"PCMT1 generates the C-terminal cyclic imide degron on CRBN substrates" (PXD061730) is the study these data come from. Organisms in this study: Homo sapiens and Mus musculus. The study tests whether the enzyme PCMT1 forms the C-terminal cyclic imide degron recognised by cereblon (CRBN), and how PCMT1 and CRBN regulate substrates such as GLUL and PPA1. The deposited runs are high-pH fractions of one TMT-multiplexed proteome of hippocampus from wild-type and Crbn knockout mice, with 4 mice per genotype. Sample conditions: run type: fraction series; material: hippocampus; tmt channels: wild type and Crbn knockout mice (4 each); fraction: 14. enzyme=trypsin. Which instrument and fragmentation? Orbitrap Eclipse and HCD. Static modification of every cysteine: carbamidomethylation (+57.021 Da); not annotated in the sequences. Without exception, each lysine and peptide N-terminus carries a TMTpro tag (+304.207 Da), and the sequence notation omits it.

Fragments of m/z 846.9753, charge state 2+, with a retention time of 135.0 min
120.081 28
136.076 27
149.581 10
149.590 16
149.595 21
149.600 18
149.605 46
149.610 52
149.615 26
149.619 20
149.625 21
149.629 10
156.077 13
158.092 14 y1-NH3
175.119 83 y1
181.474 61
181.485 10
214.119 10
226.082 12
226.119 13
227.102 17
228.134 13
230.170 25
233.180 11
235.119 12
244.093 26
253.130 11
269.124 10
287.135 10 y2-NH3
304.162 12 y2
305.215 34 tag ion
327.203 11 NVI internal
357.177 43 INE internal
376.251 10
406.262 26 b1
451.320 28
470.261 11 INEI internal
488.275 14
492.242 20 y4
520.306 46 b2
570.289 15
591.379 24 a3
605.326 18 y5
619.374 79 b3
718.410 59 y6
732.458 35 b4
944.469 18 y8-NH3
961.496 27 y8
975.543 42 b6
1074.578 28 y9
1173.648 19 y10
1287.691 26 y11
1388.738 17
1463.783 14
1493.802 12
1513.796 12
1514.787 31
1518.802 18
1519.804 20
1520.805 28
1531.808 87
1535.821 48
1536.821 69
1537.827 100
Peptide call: TNVINEILSTER (secure, 99%)
Elemental formula: C66[13C]7H126N18[15N]2O25
Theoretical neutral mass: 1691.9379 Da
Mass error: -1.1 ppm
Cleavages seen: 9 of 11
Order not fixed by the main ion series: N5-E6, S9-T10